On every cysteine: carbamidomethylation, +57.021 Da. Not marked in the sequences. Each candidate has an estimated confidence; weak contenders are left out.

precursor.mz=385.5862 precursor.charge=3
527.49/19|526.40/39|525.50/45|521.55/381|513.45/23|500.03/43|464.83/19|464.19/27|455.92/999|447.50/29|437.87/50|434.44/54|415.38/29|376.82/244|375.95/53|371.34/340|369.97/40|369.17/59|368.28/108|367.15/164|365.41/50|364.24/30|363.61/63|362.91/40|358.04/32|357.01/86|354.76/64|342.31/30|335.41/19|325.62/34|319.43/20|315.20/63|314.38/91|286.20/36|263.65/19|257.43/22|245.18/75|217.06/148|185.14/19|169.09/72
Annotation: 415.38 = y3 +KPK[+43.0058]; 455.92 = y7++; 521.55 = y8++ +M; 245.18 = b2 +LM; 314.38 = b5++ +LRL; 217.06 = a2
Candidate: LMLRLIKPK[+43.0058], fair or LMLRLIK[+43.0058]PK, speculative
Too few site-determining ions to place the modification firmly.
Protein's organism: Bacillus subtilis
Neutral mass: 1153.737 Da

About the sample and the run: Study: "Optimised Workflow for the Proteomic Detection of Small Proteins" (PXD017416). Origin (species): Bacillus subtilis subsp. subtilis str. 168. Sample conditions: strain: 168 trp+; material: cells; extract: Lys-C digest; method: LTQ Orbitrap Elite, CID. Peptides were fragmented with CID. Low-resolution MS/MS; allow 0.5 m/z on fragment masses.